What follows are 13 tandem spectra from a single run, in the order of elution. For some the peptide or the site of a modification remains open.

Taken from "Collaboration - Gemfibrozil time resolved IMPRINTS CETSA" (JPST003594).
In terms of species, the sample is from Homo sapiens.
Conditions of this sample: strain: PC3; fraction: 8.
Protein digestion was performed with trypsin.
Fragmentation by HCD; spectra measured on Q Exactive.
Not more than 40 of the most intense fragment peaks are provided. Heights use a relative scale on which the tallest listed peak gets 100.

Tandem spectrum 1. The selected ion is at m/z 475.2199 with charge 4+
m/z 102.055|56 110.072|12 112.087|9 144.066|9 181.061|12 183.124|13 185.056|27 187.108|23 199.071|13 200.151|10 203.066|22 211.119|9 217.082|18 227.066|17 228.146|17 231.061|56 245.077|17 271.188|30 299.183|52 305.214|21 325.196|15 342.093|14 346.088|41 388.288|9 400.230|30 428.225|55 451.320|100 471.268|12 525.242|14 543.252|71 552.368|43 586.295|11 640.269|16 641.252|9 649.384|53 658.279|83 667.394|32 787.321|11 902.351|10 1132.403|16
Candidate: RAAEDDEDDDVDTK[TMTpro] - near certain
Calculated monoisotopic mass: 1896.8509 Da; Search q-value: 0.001; Order taken from the database: R1-A2
What each peak is:
m/z 102.055: immonium E
m/z 112.087: immonium R-NH3
m/z 199.071: internal DT-H2O
m/z 200.151: a2
m/z 203.066: internal DD-CO
m/z 211.119: b2-NH3
m/z 217.082: internal DT
m/z 227.066: internal ED-H2O
m/z 228.146: b2
m/z 231.061: internal DD
m/z 245.077: internal ED
m/z 271.188: a3
m/z 299.183: b3
m/z 305.214: whole tag
m/z 325.196: y3-H2O(2+)
m/z 346.088: internal DDD
m/z 400.230: a4
m/z 428.225: b4
m/z 451.320: y1
m/z 525.242: b5-H2O
m/z 543.252: b5
m/z 552.368: y2
m/z 640.269: b6-H2O
m/z 641.252: b6-NH3
m/z 649.384: y3-H2O
m/z 658.279: b6
m/z 667.394: y3
m/z 787.321: b7
m/z 902.351: b8
m/z 1132.403: b10

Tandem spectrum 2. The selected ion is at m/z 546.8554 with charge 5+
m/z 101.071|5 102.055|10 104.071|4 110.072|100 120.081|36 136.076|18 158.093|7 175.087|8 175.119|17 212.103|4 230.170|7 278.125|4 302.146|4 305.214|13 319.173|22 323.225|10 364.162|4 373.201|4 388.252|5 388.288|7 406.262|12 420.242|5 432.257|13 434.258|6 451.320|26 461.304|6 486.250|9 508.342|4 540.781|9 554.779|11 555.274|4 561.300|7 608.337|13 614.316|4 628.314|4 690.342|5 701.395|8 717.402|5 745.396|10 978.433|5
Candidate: [TMTpro]-TW[Oxidation]HPEHFVC[Carbamidomethyl]THC[Carbamidomethyl]QEEIGSR - likely
What each peak is:
m/z 101.071: immonium Q
m/z 102.055: immonium E
m/z 110.072: immonium H
m/z 120.081: immonium F
m/z 158.093: y1-NH3
m/z 175.119: y1
m/z 302.146: y3-NH3
m/z 305.214: whole tag
m/z 319.173: y3
m/z 364.162: internal HPE
m/z 373.201: b3(2+)
m/z 406.262: b1
m/z 432.257: y4
m/z 486.250: b5(2+)
m/z 554.779: b6(2+)
m/z 561.300: y5
m/z 608.337: b2
m/z 628.314: b7(2+)
m/z 690.342: y6
m/z 717.402: a3
m/z 745.396: b3
m/z 978.433: y8

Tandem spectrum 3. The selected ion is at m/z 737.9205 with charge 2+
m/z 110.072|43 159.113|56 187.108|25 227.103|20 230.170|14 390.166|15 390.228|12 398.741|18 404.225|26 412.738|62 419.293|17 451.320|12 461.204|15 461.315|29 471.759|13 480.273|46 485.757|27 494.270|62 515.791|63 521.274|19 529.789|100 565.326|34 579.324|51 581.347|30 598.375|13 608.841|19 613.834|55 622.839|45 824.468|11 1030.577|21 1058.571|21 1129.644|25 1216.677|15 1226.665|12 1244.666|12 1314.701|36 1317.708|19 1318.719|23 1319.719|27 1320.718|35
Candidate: [TMTpro]-RHPEYAVSVL - near certain
Calculated monoisotopic mass: 1473.8265 Da; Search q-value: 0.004; Peptide ends: one end was not made by the enzyme; Order taken from the database: P3-E4, V9-L10
What each peak is:
m/z 110.072: immonium H
m/z 159.113: internal VS-CO
m/z 187.108: internal VS
m/z 227.103: internal PE
m/z 390.166: internal PEY
m/z 461.204: internal PEYA
m/z 461.315: b1
m/z 485.757: b5-NH3(2+)
m/z 494.270: b5(2+)
m/z 521.274: b6-NH3(2+)
m/z 529.789: b6(2+)
m/z 579.324: b7(2+)
m/z 581.347: b2-NH3
m/z 598.375: b2
m/z 613.834: b8-H2O(2+)
m/z 622.839: b8(2+)
m/z 824.468: b4
m/z 1030.577: a6
m/z 1058.571: b6
m/z 1216.677: a8
m/z 1226.665: b8-H2O
m/z 1244.666: b8

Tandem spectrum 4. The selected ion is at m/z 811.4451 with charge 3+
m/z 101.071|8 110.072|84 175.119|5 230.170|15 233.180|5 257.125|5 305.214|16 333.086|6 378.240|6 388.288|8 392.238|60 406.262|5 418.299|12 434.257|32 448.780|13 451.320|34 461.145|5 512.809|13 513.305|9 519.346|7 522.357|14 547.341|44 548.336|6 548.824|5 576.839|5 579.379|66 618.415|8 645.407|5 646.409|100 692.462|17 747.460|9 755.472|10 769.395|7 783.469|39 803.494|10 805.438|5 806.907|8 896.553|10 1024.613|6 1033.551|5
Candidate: [TMTpro]-EIVHIQAGQC[Carbamidomethyl]GN[Deamidated]QIGAK[TMTpro] - toss-up or [TMTpro]-EIVHLQAGQC[Carbamidomethyl]GN[Deamidated]QIGAK[TMTpro] - toss-up
The sequence fits with Ile and with Leu.
What each peak is, taking the likeliest candidate:
m/z 101.071: immonium Q
m/z 110.072: immonium H
m/z 257.125: internal QAG
m/z 305.214: whole tag
m/z 333.086: internal C[Carbamidomethyl]GN[Deamidated]
m/z 392.238: b4(2+)
m/z 406.262: a1
m/z 434.257: b1
m/z 448.780: b5(2+)
m/z 451.320: y1
m/z 461.145: internal QC[Carbamidomethyl]GN[Deamidated]
m/z 512.809: b6(2+)
m/z 519.346: a2
m/z 522.357: y2
m/z 547.341: b2
m/z 576.839: b8(2+)
m/z 579.379: y3
m/z 618.415: a3
m/z 646.409: b3
m/z 692.462: y4
m/z 755.472: a4
m/z 783.469: b4
m/z 803.494: y5-NH3
m/z 805.438: parent-H2O(3+)
m/z 806.907: b12(2+)
m/z 896.553: b5
m/z 1024.613: b6

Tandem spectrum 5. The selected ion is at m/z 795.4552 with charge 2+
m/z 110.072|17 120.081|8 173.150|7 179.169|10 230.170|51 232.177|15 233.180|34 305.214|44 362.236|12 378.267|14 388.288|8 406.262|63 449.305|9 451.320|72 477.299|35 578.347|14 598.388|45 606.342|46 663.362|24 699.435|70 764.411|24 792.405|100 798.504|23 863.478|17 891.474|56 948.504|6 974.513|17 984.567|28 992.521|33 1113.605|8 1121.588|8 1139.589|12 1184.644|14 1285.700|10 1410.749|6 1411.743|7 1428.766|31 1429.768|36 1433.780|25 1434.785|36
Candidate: [TMTpro]-TAEGEVTFK[TMTpro] - near certain
Calculated monoisotopic mass: 1588.8958 Da; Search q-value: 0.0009; Peptide ends: one end was not made by the enzyme; Order taken from the database: none
What each peak is:
m/z 120.081: immonium F
m/z 305.214: whole tag
m/z 378.267: a1
m/z 406.262: b1
m/z 449.305: a2
m/z 451.320: y1
m/z 477.299: b2
m/z 578.347: a3
m/z 598.388: y2
m/z 606.342: b3
m/z 663.362: b4
m/z 699.435: y3
m/z 764.411: a5
m/z 792.405: b5
m/z 798.504: y4
m/z 863.478: a6
m/z 891.474: b6
m/z 974.513: b7-H2O
m/z 984.567: y6
m/z 992.521: b7
m/z 1113.605: y7
m/z 1121.588: b8-H2O
m/z 1139.589: b8
m/z 1184.644: y8

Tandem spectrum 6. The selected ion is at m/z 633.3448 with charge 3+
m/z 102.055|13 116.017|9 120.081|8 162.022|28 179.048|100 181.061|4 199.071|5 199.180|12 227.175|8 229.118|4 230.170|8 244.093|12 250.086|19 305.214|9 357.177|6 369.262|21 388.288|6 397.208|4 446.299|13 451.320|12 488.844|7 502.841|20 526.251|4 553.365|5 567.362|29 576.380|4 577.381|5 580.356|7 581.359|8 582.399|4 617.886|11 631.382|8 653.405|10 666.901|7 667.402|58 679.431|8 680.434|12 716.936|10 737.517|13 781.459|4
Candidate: [TMTpro]-K[TMTpro]PGLEEAVESAC[Carbamidomethyl] - near certain
Calculated monoisotopic mass: 1897.0112 Da; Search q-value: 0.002; Peptide ends: one end was not made by the enzyme; Order taken from the database: P2-G3, E6-A7
What each peak is:
m/z 102.055: immonium E
m/z 179.048: y1
m/z 229.118: internal VE
m/z 250.086: y2
m/z 305.214: whole tag
m/z 369.262: b1(2+)
m/z 397.208: internal PGLE
m/z 446.299: b3(2+)
m/z 502.841: b4(2+)
m/z 526.251: internal PGLEE
m/z 567.362: b5(2+)
m/z 667.402: b7(2+)
m/z 716.936: b8(2+)
m/z 737.517: b1
m/z 781.459: b9(2+)

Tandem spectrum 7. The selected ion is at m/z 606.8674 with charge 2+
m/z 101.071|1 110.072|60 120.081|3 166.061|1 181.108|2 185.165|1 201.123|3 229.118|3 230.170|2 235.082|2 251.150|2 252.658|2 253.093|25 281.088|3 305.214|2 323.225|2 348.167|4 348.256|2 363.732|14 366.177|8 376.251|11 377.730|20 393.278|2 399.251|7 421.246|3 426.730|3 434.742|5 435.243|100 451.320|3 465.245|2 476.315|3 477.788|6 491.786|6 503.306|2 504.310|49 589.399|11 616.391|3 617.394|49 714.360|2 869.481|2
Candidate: [TMTpro]-AQIHDLVL - very likely
Calculated monoisotopic mass: 1211.7199 Da; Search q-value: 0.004; Peptide ends: one end was not made by the enzyme; Order taken from the database: V7-L8
What each peak is:
m/z 101.071: immonium Q
m/z 110.072: immonium H
m/z 201.123: internal DL-CO
m/z 229.118: internal DL
m/z 251.150: internal IH
m/z 253.093: internal HD
m/z 305.214: whole tag
m/z 348.256: a1
m/z 366.177: internal IHD
m/z 376.251: b1
m/z 377.730: b4(2+)
m/z 426.730: b5-NH3(2+)
m/z 435.243: b5(2+)
m/z 465.245: internal HDLV
m/z 476.315: a2
m/z 491.786: b6(2+)
m/z 504.310: b2
m/z 589.399: a3
m/z 617.394: b3
m/z 869.481: b5

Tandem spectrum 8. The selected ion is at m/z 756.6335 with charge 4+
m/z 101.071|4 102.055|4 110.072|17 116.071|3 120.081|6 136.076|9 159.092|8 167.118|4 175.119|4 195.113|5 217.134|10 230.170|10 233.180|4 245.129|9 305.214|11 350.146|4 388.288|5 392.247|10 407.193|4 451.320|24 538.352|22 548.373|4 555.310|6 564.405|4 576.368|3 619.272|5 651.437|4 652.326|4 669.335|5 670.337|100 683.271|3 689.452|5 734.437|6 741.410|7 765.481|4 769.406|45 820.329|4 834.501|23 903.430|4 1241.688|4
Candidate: [TMTpro]-SYDVPPPPM[Oxidation]EPDHPFYS[Dehydrated]NISK[TMTpro] - very likely
Calculated monoisotopic mass: 3022.5032 Da; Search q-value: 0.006; Order taken from the database: P5-H13, P14-Y16
What each peak is:
m/z 102.055: immonium E
m/z 110.072: immonium H
m/z 120.081: immonium F
m/z 136.076: immonium Y
m/z 167.118: internal PP-CO
m/z 195.113: internal PP
m/z 217.134: internal PF-CO
m/z 245.129: internal PF
m/z 305.214: whole tag
m/z 350.146: internal PDH
m/z 392.247: b1
m/z 451.320: y1
m/z 538.352: y2
m/z 555.310: b2
m/z 651.437: y3
m/z 652.326: b3-H2O
m/z 670.337: b3
m/z 683.271: internal PPM[Oxidation]EPD
m/z 741.410: a4
m/z 765.481: y4
m/z 769.406: b4
m/z 834.501: y5
m/z 1241.688: y8

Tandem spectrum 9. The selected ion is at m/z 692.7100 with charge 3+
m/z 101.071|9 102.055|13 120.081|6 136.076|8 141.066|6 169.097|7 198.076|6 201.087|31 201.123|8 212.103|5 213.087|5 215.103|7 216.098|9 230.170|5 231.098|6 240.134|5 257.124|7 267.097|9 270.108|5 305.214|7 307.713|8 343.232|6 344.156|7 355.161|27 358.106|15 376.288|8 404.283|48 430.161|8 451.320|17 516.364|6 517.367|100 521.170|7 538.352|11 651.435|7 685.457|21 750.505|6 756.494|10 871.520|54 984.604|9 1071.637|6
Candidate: [TMTpro]-VIPAADLSQQISTAGTEA - very likely
Calculated monoisotopic mass: 2075.1071 Da; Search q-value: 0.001; Peptide ends: one end was not made by the enzyme; Order taken from the database: P3-A4, Q9-A18
What each peak is:
m/z 101.071: immonium Q
m/z 102.055: immonium E
m/z 169.097: internal PA
m/z 201.087: y2-H2O
m/z 201.123: internal LS
m/z 213.087: internal TE-H2O
m/z 216.098: internal SQ
m/z 231.098: internal TE
m/z 240.134: internal PAA
m/z 257.124: internal QQ
m/z 305.214: whole tag
m/z 344.156: internal SQQ
m/z 355.161: internal PAAD
m/z 376.288: a1
m/z 404.283: b1
m/z 517.367: b2
m/z 685.457: b4
m/z 756.494: b5
m/z 871.520: b6
m/z 984.604: b7
m/z 1071.637: b8

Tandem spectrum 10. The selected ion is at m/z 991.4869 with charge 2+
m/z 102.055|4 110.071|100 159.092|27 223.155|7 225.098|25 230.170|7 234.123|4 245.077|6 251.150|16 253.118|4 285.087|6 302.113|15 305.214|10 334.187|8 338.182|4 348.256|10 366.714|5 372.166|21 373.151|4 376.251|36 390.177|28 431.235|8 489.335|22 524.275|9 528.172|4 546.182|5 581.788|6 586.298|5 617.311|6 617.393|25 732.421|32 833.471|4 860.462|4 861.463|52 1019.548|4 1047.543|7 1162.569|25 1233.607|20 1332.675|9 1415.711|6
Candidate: [TMTpro]-ALQDEWDAVM[Oxidation]LHSF - near certain
Calculated monoisotopic mass: 1980.9576 Da; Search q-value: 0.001; Peptide ends: one end was not made by the enzyme; Order taken from the database: M10-L11, S13-F14
What each peak is:
m/z 102.055: immonium E
m/z 110.071: immonium H
m/z 159.092: immonium W
m/z 223.155: internal LH-CO
m/z 225.098: internal HS
m/z 245.077: internal DE
m/z 251.150: internal LH
m/z 253.118: y2
m/z 302.113: internal WD
m/z 305.214: whole tag
m/z 338.182: internal LHS
m/z 348.256: a1
m/z 372.166: y3-H2O
m/z 373.151: internal WDA
m/z 376.251: b1
m/z 390.177: y3
m/z 431.235: internal AVM[Oxidation]L
m/z 489.335: b2
m/z 546.182: internal DEWD
m/z 586.298: y5-CH4SO
m/z 617.393: b3
m/z 732.421: b4
m/z 833.471: a5
m/z 861.463: b5
m/z 1019.548: a6
m/z 1047.543: b6
m/z 1162.569: b7
m/z 1233.607: b8
m/z 1332.675: b9
m/z 1415.711: b10-CH4SO

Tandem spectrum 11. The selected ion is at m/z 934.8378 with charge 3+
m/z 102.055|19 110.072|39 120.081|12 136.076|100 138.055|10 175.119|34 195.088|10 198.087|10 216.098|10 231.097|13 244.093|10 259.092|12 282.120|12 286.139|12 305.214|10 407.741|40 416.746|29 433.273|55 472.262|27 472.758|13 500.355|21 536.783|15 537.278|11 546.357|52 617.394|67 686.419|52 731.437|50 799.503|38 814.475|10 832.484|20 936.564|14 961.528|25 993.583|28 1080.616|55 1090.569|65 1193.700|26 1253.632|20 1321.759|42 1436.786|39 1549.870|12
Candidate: [TMTpro]-QLANTEEYIDGALSGHLGEVLIR - near certain
Calculated monoisotopic mass: 2801.4884 Da; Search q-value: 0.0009; Peptide ends: one end was not made by the enzyme; Order taken from the database: G11-A12, G18-E19, V20-I22
What each peak is:
m/z 102.055: immonium E
m/z 110.072: immonium H
m/z 136.076: immonium Y
m/z 175.119: y1
m/z 195.088: internal GH
m/z 198.087: internal NT-H2O
m/z 216.098: internal NT
m/z 231.097: internal TE
m/z 244.093: internal DGA
m/z 259.092: internal EE
m/z 282.120: internal SGH
m/z 286.139: internal IDG
m/z 305.214: whole tag
m/z 433.273: b1
m/z 500.355: y4
m/z 546.357: b2
m/z 617.394: b3
m/z 686.419: y6
m/z 731.437: b4
m/z 799.503: y7
m/z 814.475: b5-H2O
m/z 832.484: b5
m/z 936.564: y8
m/z 961.528: b6
m/z 993.583: y9
m/z 1080.616: y10
m/z 1090.569: b7
m/z 1193.700: y11
m/z 1253.632: b8
m/z 1321.759: y13
m/z 1436.786: y14
m/z 1549.870: y15

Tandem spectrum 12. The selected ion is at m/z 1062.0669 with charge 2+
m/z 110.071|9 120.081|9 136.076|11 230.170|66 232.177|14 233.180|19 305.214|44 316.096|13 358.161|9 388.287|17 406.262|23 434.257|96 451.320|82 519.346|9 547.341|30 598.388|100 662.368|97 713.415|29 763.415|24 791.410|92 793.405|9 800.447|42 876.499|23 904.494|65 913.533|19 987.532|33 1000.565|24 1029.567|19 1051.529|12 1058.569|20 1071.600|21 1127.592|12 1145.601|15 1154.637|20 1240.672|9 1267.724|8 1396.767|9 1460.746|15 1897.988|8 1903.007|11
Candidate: [TMTpro]-ELDELM[Oxidation]ASLSDFK[TMTpro] isolated at M+1 - near certain
Calculated monoisotopic mass: 2121.1161 Da; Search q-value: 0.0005; Order taken from the database: none
What each peak is:
m/z 120.081: immonium F
m/z 305.214: whole tag
m/z 358.161: internal LDE
m/z 406.262: a1
m/z 434.257: b1
m/z 451.320: y1
m/z 519.346: a2
m/z 547.341: b2
m/z 598.388: y2
m/z 662.368: b3
m/z 713.415: y3
m/z 763.415: a4
m/z 791.410: b4
m/z 800.447: y4
m/z 876.499: a5
m/z 904.494: b5
m/z 913.533: y5
m/z 987.532: b6-CH4SO
m/z 1000.565: y6
m/z 1029.567: parent-CH4SO(2+)
m/z 1051.529: b6
m/z 1058.569: b7-CH4SO
m/z 1071.600: y7
m/z 1145.601: b8-CH4SO
m/z 1154.637: y8-CH4SO
m/z 1267.724: y9-CH4SO
m/z 1396.767: y10-CH4SO
m/z 1460.746: b11-CH4SO

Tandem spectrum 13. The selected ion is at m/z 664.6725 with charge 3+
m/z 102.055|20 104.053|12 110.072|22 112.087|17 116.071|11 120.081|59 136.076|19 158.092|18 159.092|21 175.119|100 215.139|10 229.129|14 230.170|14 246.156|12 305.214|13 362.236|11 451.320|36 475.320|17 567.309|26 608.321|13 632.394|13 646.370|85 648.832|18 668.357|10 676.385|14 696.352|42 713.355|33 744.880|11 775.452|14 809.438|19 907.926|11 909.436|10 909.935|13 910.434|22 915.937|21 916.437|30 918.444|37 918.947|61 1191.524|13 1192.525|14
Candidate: [TMTpro]-FDEILEASDGIMVAR with a sodium ion in place of a proton (+21.982 Da); the site is not settled - toss-up
What each peak is:
m/z 102.055: immonium E
m/z 104.053: immonium M
m/z 112.087: immonium R-NH3
m/z 120.081: immonium F
m/z 158.092: y1-NH3
m/z 175.119: y1
m/z 229.129: y2-NH3
m/z 246.156: y2
m/z 305.214: whole tag
m/z 567.309: b2
m/z 646.370: y6
m/z 648.832: y12(2+)
m/z 668.357: a3
m/z 696.352: b3
m/z 713.355: y13(2+)
m/z 809.438: b4